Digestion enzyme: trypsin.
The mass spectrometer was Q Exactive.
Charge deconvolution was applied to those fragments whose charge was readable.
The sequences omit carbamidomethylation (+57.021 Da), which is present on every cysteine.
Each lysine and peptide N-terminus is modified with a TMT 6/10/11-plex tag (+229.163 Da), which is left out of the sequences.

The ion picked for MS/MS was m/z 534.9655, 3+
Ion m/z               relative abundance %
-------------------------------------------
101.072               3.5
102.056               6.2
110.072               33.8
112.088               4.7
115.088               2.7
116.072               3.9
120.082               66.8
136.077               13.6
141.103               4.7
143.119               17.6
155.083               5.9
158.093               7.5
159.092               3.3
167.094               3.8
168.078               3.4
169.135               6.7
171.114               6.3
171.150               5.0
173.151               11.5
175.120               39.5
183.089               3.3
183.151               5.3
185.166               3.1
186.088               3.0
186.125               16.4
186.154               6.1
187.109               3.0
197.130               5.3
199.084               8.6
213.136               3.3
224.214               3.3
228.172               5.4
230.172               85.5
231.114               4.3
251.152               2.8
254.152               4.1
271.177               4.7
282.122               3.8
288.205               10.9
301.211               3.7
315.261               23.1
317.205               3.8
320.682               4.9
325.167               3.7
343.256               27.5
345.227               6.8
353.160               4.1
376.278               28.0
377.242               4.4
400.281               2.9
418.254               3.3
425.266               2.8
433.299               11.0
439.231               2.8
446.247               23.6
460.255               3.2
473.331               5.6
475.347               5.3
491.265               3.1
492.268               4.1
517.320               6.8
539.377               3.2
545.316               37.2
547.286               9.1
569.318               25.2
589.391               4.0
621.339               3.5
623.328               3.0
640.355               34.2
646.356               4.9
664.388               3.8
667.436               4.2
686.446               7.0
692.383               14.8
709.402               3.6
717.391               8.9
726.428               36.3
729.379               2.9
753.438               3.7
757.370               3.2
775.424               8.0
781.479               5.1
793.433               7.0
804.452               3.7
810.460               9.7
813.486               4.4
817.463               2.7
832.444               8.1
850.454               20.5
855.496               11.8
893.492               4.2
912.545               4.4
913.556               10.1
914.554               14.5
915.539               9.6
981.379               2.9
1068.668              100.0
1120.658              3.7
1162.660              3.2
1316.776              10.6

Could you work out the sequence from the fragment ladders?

The precursor at m/z 534.9655 with charge 3+ has a neutral mass of 1601.875 Da.

y ions, from the C-terminus, starting at water plus a proton (19.018):
y1 175.120: +156.102 = R
y2 288.205: +113.085 = L/I
y3 425.266: +137.061 = H
y5 569.318: +144.052 = perhaps G + S (order unknown)
y6 640.355: +71.037 = A
y7 753.438: +113.083 = L/I
y8 810.460: +57.022 = G
From the final y ion to the whole peptide (MH+): 792.42 = a gap, not read here

From a start of one proton (1.007), the b ions read from the N-terminal end:
b1 317.205: +316.198 = S with the terminal +229.16
b2 446.247: +129.042 = E
b3 545.316: +99.069 = V
b4 692.383: +147.067 = F
b5 793.433: +101.050 = T
b6 850.454: +57.021 = G

Reading, N- to C-terminus: SEVFTGLA<gap 144.052>HLR (unresolved stretches are given as masses). L = Leu or Ile.

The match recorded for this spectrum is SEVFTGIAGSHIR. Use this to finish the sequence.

GS accounts for the 144.052 gap (calc. 144.053).
The peptide's calculated mass is 1601.873 Da.

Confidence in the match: 99%
Marked peaks: 230.172 (whole tag) | 120.082 (immonium F) | 175.120 (y1) | 545.316 (b3) | 640.355 (y6) | 110.072 (immonium H) | 569.318 (y5) | 446.247 (b2) | 850.454 (b6) | 692.383 (b4) | 288.205 (y2) | 810.460 (y8) | 832.444 (b6-H2O) | 775.424 (b5-H2O) | 158.093 (y1-NH3) | 793.433 (b5) | 517.320 (a3) | 102.056 (immonium E) | 320.682 (y6 2+) | 271.177 (y2-NH3) | 112.088 (immonium R-NH3) | 893.492 (y9-H2O) | 353.160 (int. AGSH) | 317.205 (b1) | 664.388 (a4) | 282.122 (int. GSH) | 753.438 (y7) | 418.254 (a2) | 213.136 (y3 2+) | 623.328 (y6-NH3) | 425.266 (y3)